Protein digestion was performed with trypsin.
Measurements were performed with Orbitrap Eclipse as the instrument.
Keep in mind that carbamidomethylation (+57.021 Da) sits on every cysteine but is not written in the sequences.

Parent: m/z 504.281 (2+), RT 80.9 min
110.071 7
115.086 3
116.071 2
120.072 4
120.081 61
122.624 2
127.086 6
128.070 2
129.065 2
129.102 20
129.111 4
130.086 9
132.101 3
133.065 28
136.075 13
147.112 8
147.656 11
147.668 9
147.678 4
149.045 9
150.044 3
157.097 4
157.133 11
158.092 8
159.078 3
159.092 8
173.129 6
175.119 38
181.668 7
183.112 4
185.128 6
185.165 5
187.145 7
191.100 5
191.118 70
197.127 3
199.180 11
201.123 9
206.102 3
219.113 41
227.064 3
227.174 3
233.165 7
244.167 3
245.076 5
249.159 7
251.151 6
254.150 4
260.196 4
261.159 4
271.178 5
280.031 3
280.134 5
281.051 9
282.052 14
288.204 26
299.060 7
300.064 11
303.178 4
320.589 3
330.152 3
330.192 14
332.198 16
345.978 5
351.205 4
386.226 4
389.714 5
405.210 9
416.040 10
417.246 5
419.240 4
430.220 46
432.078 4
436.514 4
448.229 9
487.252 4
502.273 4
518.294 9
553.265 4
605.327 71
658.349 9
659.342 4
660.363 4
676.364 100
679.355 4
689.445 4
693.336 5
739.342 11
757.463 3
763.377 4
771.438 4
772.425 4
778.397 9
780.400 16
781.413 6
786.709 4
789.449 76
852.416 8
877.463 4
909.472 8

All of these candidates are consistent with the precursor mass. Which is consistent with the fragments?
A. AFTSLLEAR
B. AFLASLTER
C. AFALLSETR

Best fit: B
Matches among the b and y ions: 3 for A, 8 for B and 5 for C.

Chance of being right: 0.99
Marked peaks: 676.36: y6+, 789.45: y7+, 605.33: y5+, 191.12: a2+, 120.08: Imm-F, 219.11: b2+, 175.12: y1+, 332.20: b3+, 157.13: int(LA-CO), 201.12: int(SL), 518.29: y4+, 658.35: y6-H2O+, 405.21: y3+, 158.09: y1-NH3+, 233.17: int(FL-CO), 173.13: int(SL-CO), 185.13: int(LA), 659.34: y6-NH3+, 771.44: y7-H2O+, 386.23: y7-H2O++, 183.11: int(SL-H2O), 261.16: int(FL), 772.43: y7-NH3+, 159.08: int(AS)